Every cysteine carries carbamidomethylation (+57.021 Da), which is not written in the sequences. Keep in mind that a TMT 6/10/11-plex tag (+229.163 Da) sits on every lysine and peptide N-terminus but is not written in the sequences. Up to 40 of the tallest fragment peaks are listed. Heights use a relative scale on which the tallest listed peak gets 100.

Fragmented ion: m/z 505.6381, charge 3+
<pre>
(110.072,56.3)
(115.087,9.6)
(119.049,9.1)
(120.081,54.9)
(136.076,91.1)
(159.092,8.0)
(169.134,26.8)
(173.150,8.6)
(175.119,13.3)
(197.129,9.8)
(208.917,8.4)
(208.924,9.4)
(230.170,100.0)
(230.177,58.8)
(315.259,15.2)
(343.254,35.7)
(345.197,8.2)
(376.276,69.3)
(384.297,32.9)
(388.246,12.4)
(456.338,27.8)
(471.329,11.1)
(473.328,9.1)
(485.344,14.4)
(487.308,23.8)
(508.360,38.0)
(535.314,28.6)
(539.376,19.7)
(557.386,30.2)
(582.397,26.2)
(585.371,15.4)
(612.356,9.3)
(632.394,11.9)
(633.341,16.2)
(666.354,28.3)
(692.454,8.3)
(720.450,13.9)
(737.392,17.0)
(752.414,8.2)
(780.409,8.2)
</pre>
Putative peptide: ILTYYGAQK
Posterior probability: 0.99
Mods: only the fixed ones; Calculated mass: 1513.8910 Da; Error: +1.0 ppm; Explained intensity: 45%; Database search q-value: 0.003; From protein: Helicase SRCAP (SRCAP, Q6ZRS2); Protein's organism: Homo sapiens; Neutral mass: 1513.892 Da; Order not shown by the fragments: G6-Q8
Ion assignments:
* 376.276 = y1
* 632.394 = y4
* 343.254 = b1
* 456.338 = b2
* 557.386 = b3
* 720.450 = b4
* 487.308 = y2-NH3
* 539.376 = b3-H2O
* 315.259 = a1
* 692.454 = a4
* 136.076 = Y immonium
* 230.170 = intact tag

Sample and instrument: Species of origin: Homo sapiens. Recorded for this sample: run type: fraction series; material: cells; fraction: 7. The digestion used trypsin. Fragmentation by HCD; spectra measured on Q Exactive HF.